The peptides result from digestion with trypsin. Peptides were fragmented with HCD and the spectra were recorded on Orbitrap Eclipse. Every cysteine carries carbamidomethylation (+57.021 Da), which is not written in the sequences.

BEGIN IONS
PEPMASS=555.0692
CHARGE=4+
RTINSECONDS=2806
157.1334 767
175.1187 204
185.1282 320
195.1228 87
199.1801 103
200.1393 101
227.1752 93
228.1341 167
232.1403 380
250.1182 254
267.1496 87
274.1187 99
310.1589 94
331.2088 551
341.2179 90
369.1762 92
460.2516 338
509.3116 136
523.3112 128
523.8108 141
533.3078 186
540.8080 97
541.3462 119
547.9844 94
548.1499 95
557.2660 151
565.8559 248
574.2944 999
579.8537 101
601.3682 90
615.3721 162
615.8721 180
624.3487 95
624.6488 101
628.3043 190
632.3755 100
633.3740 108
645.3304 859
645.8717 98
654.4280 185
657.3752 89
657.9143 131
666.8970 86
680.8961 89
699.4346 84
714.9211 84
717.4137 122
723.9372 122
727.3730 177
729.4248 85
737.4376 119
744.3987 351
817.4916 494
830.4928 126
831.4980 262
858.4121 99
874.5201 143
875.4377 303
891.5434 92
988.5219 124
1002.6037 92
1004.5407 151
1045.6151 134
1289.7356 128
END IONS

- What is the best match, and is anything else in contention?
  1) AILSRLYGKNILMVANEVGR, probability 99%

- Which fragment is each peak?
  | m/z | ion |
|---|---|
| 175.1187 | y1 |
| 232.1403 | y2 |
| 331.2088 | y3 |
| 460.2516 | y4 |
| 574.2944 | y5 |
| 645.3304 | y6 |
| 744.3987 | y7 |
| 875.4377 | y8 |
| 988.5219 | y9 |
| 185.1282 | b2 |
| 541.3462 | b5 |
| 654.4280 | b6 |
| 817.4916 | b7 |
| 874.5201 | b8 |
| 1002.6037 | b9 |
| 615.3721 | b11^2 |
| 737.4376 | b13^2 |
| 557.2660 | y5-NH3 |
| 628.3043 | y6-NH3 |
| 727.3730 | y7-NH3 |
| 858.4121 | y8-NH3 |
| 157.1334 | a2 |
| 199.1801 | int IL-CO |
| 200.1393 | int NI-CO |
| 227.1752 | int IL |
| 228.1341 | int NI |
| 341.2179 | int NIL |
| 615.8721 | b11^2 iso1 |

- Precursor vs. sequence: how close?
  The deviation from the calculated m/z of 555.0689 is +0.6 ppm.

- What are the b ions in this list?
  b2, b5, b6, b7, b8, b9, b11 and b13.